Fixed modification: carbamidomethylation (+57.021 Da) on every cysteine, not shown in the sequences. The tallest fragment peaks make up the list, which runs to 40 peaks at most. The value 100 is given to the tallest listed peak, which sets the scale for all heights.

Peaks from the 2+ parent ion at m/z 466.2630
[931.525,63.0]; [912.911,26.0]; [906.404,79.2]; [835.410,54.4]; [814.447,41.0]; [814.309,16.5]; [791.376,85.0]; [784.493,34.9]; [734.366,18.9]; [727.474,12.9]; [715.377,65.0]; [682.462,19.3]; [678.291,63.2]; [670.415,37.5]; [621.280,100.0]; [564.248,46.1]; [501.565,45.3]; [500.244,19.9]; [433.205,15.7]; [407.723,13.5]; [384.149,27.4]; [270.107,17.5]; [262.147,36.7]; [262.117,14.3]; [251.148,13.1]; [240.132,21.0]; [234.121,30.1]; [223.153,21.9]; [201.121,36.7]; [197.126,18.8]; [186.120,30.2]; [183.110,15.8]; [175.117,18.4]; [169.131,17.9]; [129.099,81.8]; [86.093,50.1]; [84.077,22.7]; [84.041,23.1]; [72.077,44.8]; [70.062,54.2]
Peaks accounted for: 670.42 y6, 262.12 b2 +NF, 715.38 b6, 814.45 b7 +V, 407.72 b7^2+, 234.12 a2, 931.53 precursor
Rank 1: NFEKPVVV, 45%; else something else, 55%

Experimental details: Source organism: Cuniculiplasma divulgatum. Recorded for this sample: strain: S5 (JCM 30642T); material: cells; medium: modified DSMZ medium 88. enzyme=trypsin.